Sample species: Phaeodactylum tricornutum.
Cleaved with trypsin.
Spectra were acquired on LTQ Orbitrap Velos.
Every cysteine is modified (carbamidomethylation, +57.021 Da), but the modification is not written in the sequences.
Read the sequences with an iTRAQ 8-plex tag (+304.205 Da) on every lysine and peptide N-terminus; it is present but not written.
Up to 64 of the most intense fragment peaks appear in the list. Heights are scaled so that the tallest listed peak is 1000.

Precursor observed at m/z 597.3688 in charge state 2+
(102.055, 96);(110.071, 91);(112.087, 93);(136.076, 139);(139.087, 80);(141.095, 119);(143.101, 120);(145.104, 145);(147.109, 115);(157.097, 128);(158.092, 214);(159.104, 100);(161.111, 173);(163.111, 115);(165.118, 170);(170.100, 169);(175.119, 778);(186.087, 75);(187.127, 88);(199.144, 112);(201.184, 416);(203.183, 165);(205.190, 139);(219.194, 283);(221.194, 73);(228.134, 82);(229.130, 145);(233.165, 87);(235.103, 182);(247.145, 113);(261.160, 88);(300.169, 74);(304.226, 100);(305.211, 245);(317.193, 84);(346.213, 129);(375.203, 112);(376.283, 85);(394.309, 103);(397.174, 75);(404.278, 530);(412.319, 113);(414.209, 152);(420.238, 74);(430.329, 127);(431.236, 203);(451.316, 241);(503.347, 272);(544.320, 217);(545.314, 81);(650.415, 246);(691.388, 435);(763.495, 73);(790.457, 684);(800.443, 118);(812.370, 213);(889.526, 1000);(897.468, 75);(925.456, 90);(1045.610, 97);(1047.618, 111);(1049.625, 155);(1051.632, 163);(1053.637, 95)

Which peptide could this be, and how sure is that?
VVFLNAAR, probability 0.99

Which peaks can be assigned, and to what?
175.12 -> y1 | 790.46 -> y7 | 404.28 -> b1 | 691.39 -> y6 | 503.35 -> b2 | 650.42 -> b3 | 305.21 -> tag ion | 544.32 -> y5 | 158.09 -> y1-NH3 | 431.24 -> y4 | 414.21 -> y4-NH3 | 229.13 -> y2-NH3 | 375.20 -> int FLN | 112.09 -> imm R-NH3 | 376.28 -> a1 | 317.19 -> y3 | 300.17 -> y3-NH3 | 763.50 -> b4

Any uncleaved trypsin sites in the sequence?
No missed cleavages.

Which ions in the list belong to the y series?
y1, y3, y4, y5, y6 and y7.

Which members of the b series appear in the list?
b1, b2, b3 and b4.

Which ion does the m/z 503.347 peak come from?
The signal at m/z 503.347 corresponds to b2, namely the first 2 residues (VV), charge 1+.